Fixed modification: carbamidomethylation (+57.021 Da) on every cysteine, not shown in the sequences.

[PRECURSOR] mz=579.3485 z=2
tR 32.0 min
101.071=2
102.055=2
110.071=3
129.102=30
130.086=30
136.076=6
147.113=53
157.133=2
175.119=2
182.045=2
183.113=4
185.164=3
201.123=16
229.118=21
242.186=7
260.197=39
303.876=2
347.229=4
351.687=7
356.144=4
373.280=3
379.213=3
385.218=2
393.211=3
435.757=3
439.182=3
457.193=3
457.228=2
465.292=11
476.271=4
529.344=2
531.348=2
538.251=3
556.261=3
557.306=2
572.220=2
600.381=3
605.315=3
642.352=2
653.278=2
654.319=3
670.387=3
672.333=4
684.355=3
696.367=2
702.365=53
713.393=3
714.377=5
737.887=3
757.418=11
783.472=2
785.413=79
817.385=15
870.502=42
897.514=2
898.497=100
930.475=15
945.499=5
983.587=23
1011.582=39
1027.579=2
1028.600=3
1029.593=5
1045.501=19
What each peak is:
ion	m/z
y1 +K	147.113
y2 +L	260.197
y3 +I	373.280
y5 +SA	531.348
y8²⁺ +REI	465.292
b2 +ID	229.118
b3 +R	385.218
b6 +EIS	714.377
b7 +A	785.413
b7²⁺	393.211
b8 +I	898.497
b9 +L	1011.582
y1-H2O	129.102
y1-NH3	130.086
y2-H2O	242.186
y9-NH3	1027.579
b6-H2O	696.367
a2	201.123
a7	757.418
a8	870.502
a9	983.587
imm E	102.055
Putative peptide: IDREISAILK
Estimated confidence: confident
Molecular formula: C51H92N14O16 | Theoretical neutral mass: 1156.6816 Da | Precursor error: +0.8 ppm | Cleavages seen: 7 of 9 | Protein: Carboxymethylenebutenolidase homolog (CMBL, Q96DG6) | Stretches of unproven order: I1-D2, E4-I5
Probably mixed in: IDIDPEETVK, 2+, precursor 579.80. Ions: y3 347.229, b4 457.228, y4 476.271, y5 605.315, y6 702.365, y8 930.475, y9 1045.501

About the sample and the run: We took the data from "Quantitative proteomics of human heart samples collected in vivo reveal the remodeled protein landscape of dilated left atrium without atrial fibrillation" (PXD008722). Sample species: Homo sapiens. Sample conditions: material: right atrium biopsy; clinical group: mitral valve regurgitation; fraction: 8. The sample was digested using trypsin. Instrument used: Q Exactive. Fragmentation used: HCD.